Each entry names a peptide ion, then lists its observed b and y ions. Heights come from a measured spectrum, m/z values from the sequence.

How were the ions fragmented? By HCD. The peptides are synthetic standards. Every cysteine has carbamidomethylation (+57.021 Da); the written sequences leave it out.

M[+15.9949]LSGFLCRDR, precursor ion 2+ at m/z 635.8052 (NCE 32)
[
175.119 100 <y1>
261.127 22 <b2>
290.146 7 <y2>
348.159 6 <b3>
446.247 26 <y3>
462.229 6 <y7++>
505.745 20 <y8++>
562.287 14 <y9++>
606.278 3 <y4>
923.452 3 <y7>
1010.484 4 <y8>
1096.491 17 <b9>
]

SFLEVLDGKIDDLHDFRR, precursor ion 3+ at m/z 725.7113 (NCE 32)
[
175.119 17 <y1>
235.108 69 <b2>
239.648 3 <y3++>
348.192 20 <b3>
422.233 15 <y6++>
477.234 19 <b4>
478.288 12 <y3>
479.746 11 <y7++>
576.303 7 <b5>
593.802 6 <y9++>
657.849 3 <y10++>
686.360 100 <y11++>
743.873 46 <y12++>
791.909 9 <b14++>
800.416 83 <y13++>
843.458 16 <y6>
849.950 73 <y14++>
914.471 74 <y15++>
958.485 12 <y7>
971.013 55 <y16++>
]

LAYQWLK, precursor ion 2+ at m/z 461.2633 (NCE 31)
[
147.113 13 <y1>
185.128 33 <b2>
260.197 10 <y2>
369.203 7 <y5++>
446.276 37 <y3>
476.250 1 <b4>
574.335 19 <y4>
662.330 6 <b5>
737.398 100 <y5>
808.435 82 <y6>
]

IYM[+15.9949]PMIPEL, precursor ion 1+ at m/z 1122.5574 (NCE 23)
[
358.197 6 <y3>
424.190 11 <b3>
471.281 2 <y4>
652.283 19 <b5>
699.375 18 <y6>
765.367 100 <b6>
846.410 4 <y7>
991.463 3 <b8>
]

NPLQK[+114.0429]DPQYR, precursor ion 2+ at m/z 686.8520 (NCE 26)
[
175.119 6 <y1>
212.103 13 <b2>
325.187 34 <b3>
338.182 5 <y2>
453.246 16 <b4>
460.733 6 <y6++>
524.762 5 <y7++>
563.294 95 <y4>
581.304 49 <y8++>
629.831 100 <y9++>
695.383 22 <b5>
810.410 49 <b6>
920.458 55 <y6>
1048.517 53 <y7>
1161.601 11 <y8>
1198.585 9 <b9>
]

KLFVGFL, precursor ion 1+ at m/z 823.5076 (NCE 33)
[
242.186 15 <b2>
279.170 28 <y2>
336.192 24 <y3>
389.255 89 <b3>
435.260 25 <y4>
488.323 100 <b4>
545.345 46 <b5>
582.329 16 <y5>
692.413 60 <b6>
]

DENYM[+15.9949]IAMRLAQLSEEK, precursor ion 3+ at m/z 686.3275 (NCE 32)
[
147.113 45 <y1>
245.077 100 <b2>
276.155 45 <y2>
359.120 50 <b3>
405.198 7 <y3>
492.230 41 <y4>
522.183 16 <b4>
537.301 14 <y9++>
570.744 7 <b9++>
602.821 36 <y10++>
605.314 27 <y5>
638.340 95 <y11++>
694.882 100 <y12++>
733.373 29 <y6>
768.400 82 <y13++>
804.410 21 <y7>
849.931 68 <y14++>
906.953 61 <y15++>
917.494 12 <y8>
]

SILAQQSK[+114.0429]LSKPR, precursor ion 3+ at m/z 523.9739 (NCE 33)
[
175.119 11 <y1>
201.123 41 <b2>
272.172 23 <y2>
314.207 9 <b3>
400.267 6 <y3>
465.280 7 <y7++>
487.299 17 <y4>
529.309 12 <y8++>
585.828 3 <b10++>
593.339 23 <y9++>
600.383 16 <y5>
628.857 83 <y10++>
685.399 100 <y11++>
728.394 4 <b7>
842.521 8 <y6>
929.553 22 <y7>
970.532 2 <b8>
1057.611 16 <y8>
1185.670 2 <y9>
]

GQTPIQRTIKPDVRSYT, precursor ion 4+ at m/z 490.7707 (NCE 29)
[
120.066 7 <y1>
186.087 29 <b2>
287.135 6 <b3>
419.209 21 <y7++>
445.917 2 <y11+++>
483.256 5 <y8++>
488.604 4 <y12+++>
526.298 8 <y13+++>
558.649 100 <y14+++>
559.985 2 <b15+++>
592.332 85 <y15+++>
625.330 16 <y5>
668.373 1 <y11++>
732.402 7 <y12++>
740.357 4 <y6>
788.944 8 <y13++>
837.410 25 <y7>
965.505 2 <y8>
]

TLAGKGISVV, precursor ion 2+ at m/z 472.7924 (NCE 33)
[
118.086 58 <y1>
215.139 100 <b2>
217.155 16 <y2>
286.176 9 <b3>
304.187 2 <y3>
343.198 5 <b4>
364.719 1 <b8++>
471.293 6 <b5>
474.292 2 <y5>
528.314 11 <b6>
602.387 11 <y6>
641.398 11 <b7>
659.409 23 <y7>
728.430 30 <b8>
730.446 97 <y8>
827.499 5 <b9>
843.530 2 <y9>
]

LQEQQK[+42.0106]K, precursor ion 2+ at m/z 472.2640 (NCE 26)
[
147.113 33 <y1>
242.150 42 <b2>
317.218 65 <y2>
371.193 8 <b3>
415.722 16 <y6++>
445.277 6 <y3>
573.336 16 <y4>
702.378 100 <y5>
830.437 14 <y6>
]

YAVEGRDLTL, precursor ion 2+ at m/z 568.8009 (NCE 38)
[
132.102 16 <y1>
233.150 17 <y2>
235.108 100 <b2>
334.176 5 <b3>
463.219 1 <b4>
617.362 3 <y5>
674.383 81 <y6>
676.341 3 <b6>
791.368 26 <b7>
803.426 97 <y7>
902.494 99 <y8>
904.452 5 <b8>
973.531 51 <y9>
1005.500 3 <b9>
]

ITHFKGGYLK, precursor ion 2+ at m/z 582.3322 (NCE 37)
[
147.113 90 <y1>
215.139 13 <b2>
260.197 26 <y2>
352.198 52 <b3>
423.260 6 <y3>
475.266 87 <y8++>
480.282 9 <y4>
499.266 18 <b4>
509.279 4 <b9++>
525.790 37 <y9++>
537.303 57 <y5>
627.361 4 <b5>
665.398 65 <y6>
684.383 10 <b6>
741.404 8 <b7>
812.466 100 <y7>
904.468 22 <b8>
949.525 30 <y8>
1017.552 6 <b9>
1050.573 8 <y9>
]

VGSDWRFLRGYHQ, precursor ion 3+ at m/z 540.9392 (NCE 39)
[
147.076 60 <y1>
157.097 18 <b2>
244.129 15 <b3>
284.135 26 <y2>
359.156 4 <b4>
447.199 2 <y3>
504.220 7 <y4>
538.791 4 <y8++>
559.299 22 <b9++>
587.809 7 <b10++>
631.831 100 <y9++>
660.321 6 <y5>
669.341 10 <b11++>
689.344 9 <y10++>
701.337 2 <b6>
732.860 8 <y11++>
737.871 8 <b12++>
761.371 71 <y12++>
773.405 4 <y6>
920.474 9 <y7>
961.489 1 <b8>
1337.675 3 <b11>
]